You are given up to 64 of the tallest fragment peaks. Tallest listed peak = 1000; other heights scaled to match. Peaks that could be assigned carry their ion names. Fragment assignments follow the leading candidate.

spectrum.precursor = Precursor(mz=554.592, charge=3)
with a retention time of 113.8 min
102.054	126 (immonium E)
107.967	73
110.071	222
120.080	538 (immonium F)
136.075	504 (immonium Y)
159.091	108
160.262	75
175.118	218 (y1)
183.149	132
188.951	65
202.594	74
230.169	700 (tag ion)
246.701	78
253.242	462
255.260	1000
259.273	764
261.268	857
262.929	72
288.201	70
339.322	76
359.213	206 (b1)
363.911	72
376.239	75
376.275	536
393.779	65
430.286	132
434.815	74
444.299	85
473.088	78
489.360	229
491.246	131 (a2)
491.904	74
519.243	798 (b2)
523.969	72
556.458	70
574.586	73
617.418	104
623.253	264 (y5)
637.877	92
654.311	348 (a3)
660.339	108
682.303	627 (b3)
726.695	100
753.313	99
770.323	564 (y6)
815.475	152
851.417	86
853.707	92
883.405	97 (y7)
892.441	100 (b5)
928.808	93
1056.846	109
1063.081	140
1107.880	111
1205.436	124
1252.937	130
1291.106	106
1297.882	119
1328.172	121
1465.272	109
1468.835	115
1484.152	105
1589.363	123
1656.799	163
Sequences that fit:
1. (tmt)-EC(cam)YPLFSC(cam)SNR [0.99]
Elemental formula: C68[13C]4H109N18[15N]O22S2 | Monoisotopic mass: 1660.7541 Da | Explained intensity: 39% | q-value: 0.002 | Neutral mass: 1660.754 Da | Order taken from the database: S7-N10

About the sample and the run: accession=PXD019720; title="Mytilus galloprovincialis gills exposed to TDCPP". Source organism: Mytilus galloprovincialis. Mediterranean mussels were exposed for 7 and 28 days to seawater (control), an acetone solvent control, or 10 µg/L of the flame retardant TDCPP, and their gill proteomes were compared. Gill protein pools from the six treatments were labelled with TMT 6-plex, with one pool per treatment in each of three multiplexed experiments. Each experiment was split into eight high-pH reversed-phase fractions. Conditions of this sample: run type: fraction series; material: gills; mixed conditions: control, solvent control (acetone) and TDCPP 10 µg/L at 7 and 28 days; extract: high pH reversed-phase peptide fraction; fraction: fraction 4. Proteins were digested with trypsin. Instrument of acquisition: LTQ Orbitrap Elite.